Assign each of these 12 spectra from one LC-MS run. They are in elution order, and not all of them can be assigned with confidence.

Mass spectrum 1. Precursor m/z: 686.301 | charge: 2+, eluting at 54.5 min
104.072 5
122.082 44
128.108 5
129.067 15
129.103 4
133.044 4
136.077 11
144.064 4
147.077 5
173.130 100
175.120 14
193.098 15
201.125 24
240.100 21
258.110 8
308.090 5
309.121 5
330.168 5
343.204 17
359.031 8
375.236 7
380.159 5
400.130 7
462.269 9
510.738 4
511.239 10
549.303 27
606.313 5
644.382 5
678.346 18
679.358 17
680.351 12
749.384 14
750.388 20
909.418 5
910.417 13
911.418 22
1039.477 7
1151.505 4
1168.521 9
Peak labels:
m/z 606.313: y(6)
m/z 1151.505: y(11)
m/z 129.103: y(1)-H2O
m/z 193.098: a(2)
m/z 136.077: imm Y
Sequence: GYDDSDIGSVDTK (tentative)

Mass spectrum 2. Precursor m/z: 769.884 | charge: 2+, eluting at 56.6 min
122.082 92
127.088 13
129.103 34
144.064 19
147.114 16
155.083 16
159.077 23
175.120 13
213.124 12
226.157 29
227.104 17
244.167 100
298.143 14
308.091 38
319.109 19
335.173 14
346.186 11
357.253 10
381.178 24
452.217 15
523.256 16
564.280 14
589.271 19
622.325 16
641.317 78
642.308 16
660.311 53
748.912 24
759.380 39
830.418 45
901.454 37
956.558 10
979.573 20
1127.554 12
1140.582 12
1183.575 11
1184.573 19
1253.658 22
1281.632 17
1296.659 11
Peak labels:
m/z 175.120: y(1)
m/z 346.186: y(3)
m/z 589.271: y(5)
m/z 660.311: y(6)
m/z 759.380: y(7)
m/z 830.418: y(8)
m/z 901.454: y(9)
m/z 1127.554: y(11)
m/z 564.280: y(11)++
m/z 1184.573: y(12)
m/z 1281.632: y(13)
m/z 641.317: y(13)++
m/z 159.077: b(2)
m/z 298.143: int PEA
m/z 381.178: int PGPE
m/z 452.217: int PGPEA
m/z 523.256: int PGPEAA
Sequence: SAVPGPEAAVANEGNR (firm)
Formula: C63H103N21O24 | Matched intensity: 44% | Source protein: Cuticular protein, putative (8026846, B7PA48) | Position in protein: 106-121 | Residues whose order the peaks leave open: S1-A2, P6-E7, N12-E13, G14-N15

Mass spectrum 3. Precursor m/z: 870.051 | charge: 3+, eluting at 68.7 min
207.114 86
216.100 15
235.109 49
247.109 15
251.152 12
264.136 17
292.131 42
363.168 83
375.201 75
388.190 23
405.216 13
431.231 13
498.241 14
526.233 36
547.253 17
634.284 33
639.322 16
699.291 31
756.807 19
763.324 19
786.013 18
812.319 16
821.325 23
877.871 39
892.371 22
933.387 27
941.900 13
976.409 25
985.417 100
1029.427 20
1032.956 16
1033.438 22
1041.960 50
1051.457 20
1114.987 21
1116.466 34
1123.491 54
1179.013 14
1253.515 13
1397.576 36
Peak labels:
m/z 375.201: y(4)
m/z 547.253: y(6)
m/z 634.284: y(7)
m/z 763.324: y(8)
m/z 892.371: y(9)
m/z 1029.427: y(10)
m/z 1116.466: y(11)
m/z 1253.515: y(12)
m/z 1397.576: y(14)
m/z 699.291: y(14)++
m/z 756.807: y(15)++
m/z 821.325: y(16)++
m/z 877.871: y(17)++
m/z 941.900: y(18)++
m/z 985.417: y(19)++
m/z 1041.960: y(20)++
m/z 1123.491: y(21)++
m/z 235.109: b(2)
m/z 363.168: b(3)
m/z 526.233: b(4)
m/z 639.322: b(5)
m/z 812.319: y(16)-H2O++
m/z 933.387: y(18)-NH3++
m/z 976.409: y(19)-H2O++
m/z 1032.956: y(20)-H2O++
m/z 1033.438: y(20)-NH3++
m/z 1114.987: y(21)-NH3++
m/z 1179.013: y(22)-NH3++
m/z 1051.457: b(19)-NH3++
m/z 207.114: a(2)
m/z 498.241: a(4)
m/z 216.100: int SQ
m/z 264.136: int YQ-CO
m/z 292.131: int YQ
m/z 405.216: int QYL
Sequence: AYQYLSQLEDGSHSHEESGDGNGK (firm)
Formula: C108H158N32O44 | Matched intensity: 93% | Source protein: Cuticular protein, putative (IscW_ISCW017291, B7PA49) | Position in protein: 21-44 | Residues whose order the peaks leave open: A1-Y2, G11-S12, G19-D20, G21-K24

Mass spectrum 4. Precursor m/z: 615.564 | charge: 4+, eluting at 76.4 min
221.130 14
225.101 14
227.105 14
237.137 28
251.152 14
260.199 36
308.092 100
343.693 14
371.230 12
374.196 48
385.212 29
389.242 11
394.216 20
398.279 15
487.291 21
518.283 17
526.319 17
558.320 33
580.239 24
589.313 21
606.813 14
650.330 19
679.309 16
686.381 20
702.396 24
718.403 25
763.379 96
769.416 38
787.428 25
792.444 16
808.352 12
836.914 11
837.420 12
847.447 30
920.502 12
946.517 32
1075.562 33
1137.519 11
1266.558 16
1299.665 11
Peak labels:
m/z 260.199: y(2)
m/z 389.242: y(3)
m/z 518.283: y(4)
m/z 718.403: y(6)
m/z 847.447: y(7)
m/z 946.517: y(8)
m/z 1075.562: y(9)
m/z 606.813: y(10)++
m/z 650.330: y(11)++
m/z 763.379: y(13)++
m/z 836.914: y(14)++
m/z 237.137: b(2)
m/z 374.196: b(3)
m/z 558.320: b(5)
m/z 686.381: b(6)
m/z 343.693: b(6)++
m/z 787.428: b(7)
m/z 394.216: b(7)++
m/z 371.230: y(3)-H2O
m/z 769.416: b(7)-H2O
m/z 385.212: b(7)-H2O++
m/z 225.101: int SH
m/z 227.105: int PE
m/z 251.152: int HI
m/z 580.239: int PESHE
m/z 679.309: int PESHEV
m/z 837.420: y(14)++ 13C
Sequence: VHHIAQTFPESHEVESLEELK (fair)

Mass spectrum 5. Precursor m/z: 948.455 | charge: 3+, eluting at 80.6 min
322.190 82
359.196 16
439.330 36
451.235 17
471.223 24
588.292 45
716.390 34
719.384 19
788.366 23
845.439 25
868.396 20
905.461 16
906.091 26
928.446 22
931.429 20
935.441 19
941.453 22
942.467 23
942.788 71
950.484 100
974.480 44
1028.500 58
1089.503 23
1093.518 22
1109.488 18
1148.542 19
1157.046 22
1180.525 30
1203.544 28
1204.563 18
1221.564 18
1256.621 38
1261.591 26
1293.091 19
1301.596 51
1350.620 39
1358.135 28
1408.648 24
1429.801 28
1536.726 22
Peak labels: no ion series assigned
Sequence: not identified

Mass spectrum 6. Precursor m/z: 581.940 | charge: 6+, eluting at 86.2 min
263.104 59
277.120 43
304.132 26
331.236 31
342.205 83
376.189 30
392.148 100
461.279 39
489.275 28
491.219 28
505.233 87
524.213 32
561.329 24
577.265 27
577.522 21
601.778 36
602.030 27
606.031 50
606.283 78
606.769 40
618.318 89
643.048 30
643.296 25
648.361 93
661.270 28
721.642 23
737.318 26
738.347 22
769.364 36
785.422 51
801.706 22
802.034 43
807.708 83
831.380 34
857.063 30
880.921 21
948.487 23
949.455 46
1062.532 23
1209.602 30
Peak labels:
m/z 331.236: y(3)
m/z 561.329: y(5)
m/z 648.361: y(6)
m/z 785.422: y(7)
m/z 948.487: y(8)
m/z 1062.532: y(9)
m/z 1209.602: y(10)
m/z 831.380: y(14)++
m/z 880.921: y(15)++
m/z 949.455: y(16)++
m/z 769.364: y(20)+++
m/z 807.708: y(21)+++
m/z 342.205: b(3)
m/z 489.275: b(4)
m/z 618.318: b(5)
m/z 737.318: b(13)-NH3++
m/z 461.279: a(4)
m/z 263.104: int DF
m/z 277.120: int FE
m/z 376.189: int IDF
m/z 392.148: int DFE
m/z 491.219: int DFEV
m/z 505.233: int IDFE
Sequence: IIDFEVDSFN[+0.9840]GDHVHVGEHEFNYHSTEALK (good)
Formula: C156H220N40O52 | Matched intensity: 66% | Residues whose order the peaks leave open: I1-D3, V6-F9, G11-V14, G17-E20, T26-E27, A28-K30

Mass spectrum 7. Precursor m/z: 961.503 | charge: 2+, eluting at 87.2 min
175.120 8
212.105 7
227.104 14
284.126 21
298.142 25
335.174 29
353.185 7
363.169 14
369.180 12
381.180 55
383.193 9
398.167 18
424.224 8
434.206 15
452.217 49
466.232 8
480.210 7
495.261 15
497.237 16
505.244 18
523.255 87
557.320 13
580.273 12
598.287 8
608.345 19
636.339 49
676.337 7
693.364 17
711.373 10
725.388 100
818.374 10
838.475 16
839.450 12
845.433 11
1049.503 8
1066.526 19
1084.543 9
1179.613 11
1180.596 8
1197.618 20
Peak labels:
m/z 725.388: y(8)
m/z 838.475: y(9)
m/z 212.105: b(2)
m/z 398.167: b(4)
m/z 497.237: b(5)
m/z 598.287: b(6)
m/z 711.373: b(7)
m/z 1084.543: b(11)
m/z 1197.618: b(12)
m/z 480.210: b(5)-NH3
m/z 580.273: b(6)-H2O
m/z 693.364: b(7)-H2O
m/z 1066.526: b(11)-H2O
m/z 1179.613: b(12)-H2O
m/z 1180.596: b(12)-NH3
m/z 284.126: int PAD
m/z 298.142: int PEA
m/z 369.180: int PEAA
m/z 381.180: int PGPE
m/z 383.193: int PADV
m/z 452.217: int PGPEA
m/z 523.255: int PGPEAA
Sequence: NPADVTIQSSALPGPEAAIA (good)
Formula: C83H136N22O30 | Matched intensity: 67% | Source protein: Cuticular protein, putative (IscW_ISCW017291, B7PA49) | Position in protein: 85-104 | Residues whose order the peaks leave open: N1-P2, A3-D4, Q8-A11, P13-A20

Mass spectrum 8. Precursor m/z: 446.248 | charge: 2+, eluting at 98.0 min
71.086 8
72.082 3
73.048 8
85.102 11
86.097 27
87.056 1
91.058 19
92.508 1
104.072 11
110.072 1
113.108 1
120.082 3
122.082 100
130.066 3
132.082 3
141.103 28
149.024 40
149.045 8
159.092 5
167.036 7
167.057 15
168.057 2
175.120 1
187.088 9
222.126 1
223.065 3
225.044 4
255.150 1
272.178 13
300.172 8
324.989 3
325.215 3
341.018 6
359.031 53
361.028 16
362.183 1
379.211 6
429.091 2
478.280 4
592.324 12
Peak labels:
m/z 175.120: y(1)
m/z 379.211: y(3)
m/z 478.280: y(4)
m/z 592.324: y(5)
m/z 300.172: b(2)
m/z 362.183: y(3)-NH3
m/z 272.178: a(2)
m/z 72.082: imm V
m/z 86.097: imm L/I
m/z 87.056: imm N
m/z 120.082: imm F
m/z 159.092: imm W
Sequence: LWNVFGR (fair)

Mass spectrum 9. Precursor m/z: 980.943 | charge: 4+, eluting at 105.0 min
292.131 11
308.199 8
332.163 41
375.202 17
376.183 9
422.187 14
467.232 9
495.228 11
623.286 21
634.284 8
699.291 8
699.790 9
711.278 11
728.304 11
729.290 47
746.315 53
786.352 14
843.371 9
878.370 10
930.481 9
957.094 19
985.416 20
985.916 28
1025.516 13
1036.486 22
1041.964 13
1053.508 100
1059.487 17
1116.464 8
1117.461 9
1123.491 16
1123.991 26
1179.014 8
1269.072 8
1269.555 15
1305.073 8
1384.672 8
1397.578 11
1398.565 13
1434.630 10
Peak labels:
m/z 375.202: y(4)
m/z 634.284: y(7)
m/z 1116.464: y(11)
m/z 1397.578: y(14)
m/z 699.291: y(14)++
m/z 985.416: y(19)++
m/z 1041.964: y(20)++
m/z 1123.491: y(21)++
m/z 1434.630: y(26)++
m/z 746.315: b(8)
m/z 843.371: b(9)
m/z 1053.508: b(11)
m/z 1384.672: b(14)
m/z 1179.014: y(22)-NH3++
m/z 728.304: b(8)-H2O
m/z 729.290: b(8)-NH3
m/z 1036.486: b(11)-NH3
m/z 1025.516: a(11)
m/z 292.131: int YQ
m/z 308.199: int PPI
m/z 332.163: int PYA
m/z 495.228: int PYAY
m/z 623.286: int PYAYQ
m/z 786.352: int PYAYQY
m/z 699.790: y(14)++ 13C
m/z 985.916: y(19)++ 13C
m/z 1117.461: y(11) 13C
m/z 1123.991: y(21)++ 13C
Sequence: GPAGGENYPPIPYAYQYLSQLEDGSHSHEESGDGNGK (tentative)

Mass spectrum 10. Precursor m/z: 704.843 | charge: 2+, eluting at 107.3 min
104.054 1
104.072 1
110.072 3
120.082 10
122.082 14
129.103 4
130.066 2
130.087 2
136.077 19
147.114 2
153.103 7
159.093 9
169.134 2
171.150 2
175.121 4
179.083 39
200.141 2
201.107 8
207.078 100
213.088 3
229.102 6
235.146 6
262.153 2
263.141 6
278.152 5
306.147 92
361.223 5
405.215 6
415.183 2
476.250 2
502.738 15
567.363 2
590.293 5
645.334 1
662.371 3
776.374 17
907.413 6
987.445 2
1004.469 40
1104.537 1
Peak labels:
m/z 175.121: y(1)
m/z 262.153: y(2)
m/z 361.223: y(3)
m/z 476.250: y(4)
m/z 590.293: y(5)
m/z 776.374: y(6)
m/z 907.413: y(7)
m/z 1004.469: y(8)
m/z 502.738: y(8)++
m/z 207.078: b(1)
m/z 306.147: b(2)
m/z 405.215: b(3)
m/z 987.445: y(8)-NH3
m/z 179.083: a(1)
m/z 278.152: a(2)
m/z 201.107: int PM-CO
m/z 229.102: int PM
m/z 415.183: int PMW
m/z 104.054: imm M
m/z 136.077: imm Y
m/z 159.093: imm W
Sequence: [+43.0058]-YVVPMWNDVSR (good)
Formula: C63H93N17O18S | Matched intensity: 84% | Residues whose order the peaks leave open: none

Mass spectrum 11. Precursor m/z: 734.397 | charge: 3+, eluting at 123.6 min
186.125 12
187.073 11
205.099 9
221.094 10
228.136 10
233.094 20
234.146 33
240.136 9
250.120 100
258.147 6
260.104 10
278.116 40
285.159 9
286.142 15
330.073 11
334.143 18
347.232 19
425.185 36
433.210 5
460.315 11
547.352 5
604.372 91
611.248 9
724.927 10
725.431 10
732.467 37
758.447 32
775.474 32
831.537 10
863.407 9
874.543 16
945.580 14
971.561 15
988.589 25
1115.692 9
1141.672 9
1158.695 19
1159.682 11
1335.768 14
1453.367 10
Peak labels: no ion series assigned
Sequence: no confident match

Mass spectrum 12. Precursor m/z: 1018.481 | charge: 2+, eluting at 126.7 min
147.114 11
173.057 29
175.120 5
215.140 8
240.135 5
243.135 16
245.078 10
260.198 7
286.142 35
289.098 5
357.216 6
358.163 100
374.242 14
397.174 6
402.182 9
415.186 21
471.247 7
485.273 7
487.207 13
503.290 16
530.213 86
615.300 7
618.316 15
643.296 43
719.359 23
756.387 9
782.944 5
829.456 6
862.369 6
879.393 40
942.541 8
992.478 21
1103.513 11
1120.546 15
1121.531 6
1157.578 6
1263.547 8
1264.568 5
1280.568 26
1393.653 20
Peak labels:
m/z 147.114: y(1)
m/z 260.198: y(2)
m/z 374.242: y(3)
m/z 503.290: y(4)
m/z 618.316: y(5)
m/z 719.359: y(6)
m/z 879.393: y(7)
m/z 992.478: y(8)
m/z 1120.546: y(9)
m/z 1280.568: y(10)
m/z 1393.653: y(11)
m/z 173.057: b(1)
m/z 286.142: b(2)
m/z 415.186: b(3)
m/z 530.213: b(4)
m/z 643.296: b(5)
m/z 756.387: b(6)
m/z 357.216: y(3)-NH3
m/z 485.273: y(4)-H2O
m/z 862.369: y(7)-NH3
m/z 1103.513: y(9)-NH3
m/z 1263.547: y(10)-NH3
m/z 397.174: b(3)-H2O
m/z 615.300: a(5)
m/z 215.140: int LE-CO
m/z 243.135: int LE
m/z 245.078: int ED
m/z 289.098: int C[+57.0215]Q
m/z 358.163: int LED
m/z 402.182: int LC[+57.0215]Q
m/z 471.247: int LEDI
Sequence: [+43.0058]-ELEDILC[+57.0215]QLC[+57.0215]TDENIK (good)
Formula: C83H138N22O33S2 | Matched intensity: 91% | Source protein: Uncharacterized protein (8035856, B7Q4P0) | Position in protein: 11-26 | Residues whose order the peaks leave open: none

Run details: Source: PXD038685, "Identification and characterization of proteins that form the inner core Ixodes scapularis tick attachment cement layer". The study's record names Ixodes scapularis and Oryctolagus cuniculus. Laser-captured cement from skin cryosections extracted in urea buffer, reduced (TCEP), alkylated (iodoacetamide), trypsin-digested in solution; nanoflow reversed-phase C18 LC-MS/MS on Easy NanoLC II with Q Exactive, searched against tick and rabbit proteins. The protease used was trypsin. Instrument | Q Exactive HF.